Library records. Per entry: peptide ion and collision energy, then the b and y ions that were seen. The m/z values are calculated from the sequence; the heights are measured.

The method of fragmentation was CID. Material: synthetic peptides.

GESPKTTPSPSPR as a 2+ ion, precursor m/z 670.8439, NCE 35
- 272.172|2 y_2
- 359.204|2 y_3
- 371.156|2 b_4
- 456.257|7 y_4
- 485.769|11 y_9^2
- 499.251|3 b_5
- 534.296|82 y_10^2
- 535.262|2 b_11^2
- 543.289|4 y_5
- 577.812|85 y_11^2
- 583.788|1 b_12^2
- 600.299|16 b_6
- 640.341|100 y_6
- 642.333|5 y_12^2
- 701.346|19 b_7
- 741.389|47 y_7
- 798.399|1 b_8
- 842.437|65 y_8
- 885.431|4 b_9
- 970.532|7 y_9
- 1067.584|14 y_10
- 1069.516|2 b_11
- 1154.616|1 y_11
- 1166.569|1 b_12

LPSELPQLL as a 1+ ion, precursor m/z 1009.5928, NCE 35
- 427.219|19 b_4
- 470.297|100 y_4
- 540.303|35 b_5
- 583.381|14 y_5
- 637.356|5 b_6
- 712.424|1 y_6
- 765.414|35 b_7
- 799.456|2 y_7
- 878.498|84 b_8
- 896.509|13 y_8

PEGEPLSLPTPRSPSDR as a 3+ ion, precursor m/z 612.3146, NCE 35
- 227.103|7 b_2
- 284.124|3 b_3
- 413.167|17 b_4
- 506.762|4 y_9^2
- 563.304|3 y_10^2
- 606.820|3 y_11^2
- 663.362|2 y_12^2
- 711.889|100 y_13^2
- 776.410|4 y_14^2
- 804.921|64 y_15^2
- 830.912|5 b_16^2
- 869.442|14 y_16^2

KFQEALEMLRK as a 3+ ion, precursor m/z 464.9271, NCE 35
- 147.113|3 y_1
- 267.140|2 b_4^2
- 274.173|16 y_4^2
- 276.171|3 b_2
- 302.658|2 b_5^2
- 303.214|5 y_2
- 338.694|6 y_5^2
- 359.200|2 b_6^2
- 395.236|6 y_6^2
- 404.229|2 b_3
- 416.298|14 y_3
- 430.755|8 y_7^2
- 495.276|3 y_8^2
- 533.272|6 b_4
- 545.784|2 b_9^2
- 547.338|19 y_4
- 559.305|16 y_9^2
- 604.309|15 b_5
- 623.834|11 b_10^2
- 632.840|100 y_10^2
- 676.381|17 y_5
- 717.393|9 b_6
- 789.465|3 y_6
- 846.436|5 b_7
- 860.502|1 y_7
- 989.545|2 y_8

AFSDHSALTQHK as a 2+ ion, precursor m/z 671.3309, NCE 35
- 219.113|9 b_2
- 284.172|17 y_2
- 412.230|9 y_3
- 421.172|9 b_4
- 461.249|74 y_8^2
- 513.278|52 y_4
- 518.762|22 y_9^2
- 558.231|52 b_5
- 562.278|96 y_10^2
- 598.278|74 b_11^2
- 626.362|43 y_5
- 635.812|26 y_11^2
- 645.263|35 b_6
- 697.399|39 y_6
- 716.300|22 b_7
- 784.431|100 y_7
- 829.384|52 b_8
- 921.490|52 y_8
- 930.432|22 b_9
- 1036.517|13 y_9
- 1058.490|65 b_10
- 1123.549|22 y_10
- 1195.549|26 b_11

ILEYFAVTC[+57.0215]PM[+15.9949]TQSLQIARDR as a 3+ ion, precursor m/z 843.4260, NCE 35
- 356.218|6 b_3
- 519.281|6 b_4
- 594.328|3 y_10^2
- 666.350|12 b_5
- 667.846|5 y_11^2
- 716.372|33 y_12^2
- 737.387|17 b_6
- 758.427|3 y_6
- 796.388|78 y_13^2
- 836.455|1 b_7
- 846.911|5 y_14^2
- 871.511|2 y_7
- 896.446|87 y_15^2
- 931.964|100 y_16^2
- 937.503|10 b_8
- 958.543|1 y_8
- 1005.498|74 y_17^2
- 1087.030|57 y_18^2
- 1097.534|5 b_9
- 1120.066|2 b_19^2
- 1151.551|50 y_19^2
- 1177.580|2 b_20^2
- 1208.093|1 y_20^2

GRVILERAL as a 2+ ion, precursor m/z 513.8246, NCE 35
- 203.139|7 y_2
- 214.130|19 b_2
- 313.198|7 b_3
- 359.240|48 y_3
- 412.759|100 b_7^2
- 426.282|30 b_4
- 448.277|22 b_8^2
- 485.314|7 y_8^2
- 488.283|26 y_4
- 539.366|26 b_5
- 601.367|59 y_5
- 668.409|63 b_6
- 714.451|52 y_6
- 813.519|63 y_7

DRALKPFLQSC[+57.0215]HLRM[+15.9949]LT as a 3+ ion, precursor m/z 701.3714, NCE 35
- 456.257|50 b_4
- 473.733|17 y_7^2
- 517.250|17 y_8^2
- 535.311|33 b_9^2
- 536.286|67 y_4
- 578.827|33 b_10^2
- 581.279|17 y_9^2
- 584.352|67 b_5
- 637.821|33 y_10^2
- 649.370|50 y_5
- 658.843|33 b_11^2
- 727.372|83 b_12^2
- 759.881|33 y_12^2
- 783.914|100 b_13^2
- 786.429|50 y_6
- 828.473|17 b_7
- 861.965|50 b_14^2
- 915.990|33 y_15^2
- 935.482|33 b_15^2
- 941.557|33 b_8
- 946.460|33 y_7
- 992.024|17 b_16^2
- 1033.492|67 y_8

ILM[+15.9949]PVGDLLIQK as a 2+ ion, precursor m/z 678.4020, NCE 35
- 227.175|3 b_2
- 275.171|3 y_2
- 365.229|2 y_6^2
- 374.211|28 b_3
- 388.255|10 y_3
- 471.264|3 b_4
- 491.800|5 y_9^2
- 501.340|8 y_4
- 565.318|100 y_10^2
- 570.332|13 b_5
- 614.424|10 y_5
- 621.860|17 y_11^2
- 627.353|18 b_6
- 729.451|3 y_6
- 742.380|5 b_7
- 786.472|18 y_7
- 855.464|7 b_8
- 885.540|2 y_8
- 968.549|8 b_9
- 982.593|83 y_9
- 1081.633|7 b_10
- 1129.629|7 y_10
- 1209.691|8 b_11

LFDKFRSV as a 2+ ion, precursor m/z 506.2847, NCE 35
- 205.118|3 y_2
- 261.160|19 b_2
- 318.695|14 y_5^2
- 361.219|15 y_3
- 376.187|60 b_3
- 404.229|17 b_6^2
- 447.745|12 b_7^2
- 449.743|88 y_7^2
- 508.288|2 y_4
- 636.383|44 y_5
- 651.350|4 b_5
- 751.410|100 y_6
- 807.451|3 b_6
- 898.478|7 y_7

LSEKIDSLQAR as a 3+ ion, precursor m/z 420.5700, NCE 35
- 175.119|2 y_1
- 187.611|3 y_3^2
- 201.123|16 b_2
- 244.153|3 y_4^2
- 246.156|15 y_2
- 287.669|2 y_5^2
- 330.166|5 b_3
- 343.690|9 b_6^2
- 345.182|4 y_6^2
- 374.215|54 y_3
- 387.206|6 b_7^2
- 401.725|4 y_7^2
- 443.748|8 b_8^2
- 458.261|7 b_4
- 465.772|7 y_8^2
- 487.299|6 y_4
- 507.777|9 b_9^2
- 530.293|100 y_9^2
- 543.295|6 b_10^2
- 571.345|2 b_5
- 573.809|96 y_10^2
- 574.331|66 y_5
- 686.372|3 b_6
- 689.358|3 y_6
- 773.404|11 b_7
- 802.442|2 y_7
- 886.488|2 b_8

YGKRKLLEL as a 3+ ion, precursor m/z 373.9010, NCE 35
- 132.102|9 y_1
- 261.145|2 y_2
- 317.195|2 b_5^2
- 430.279|9 b_7^2
- 450.305|2 y_7^2
- 478.816|9 y_8^2
- 487.313|2 y_4
- 494.801|100 b_8^2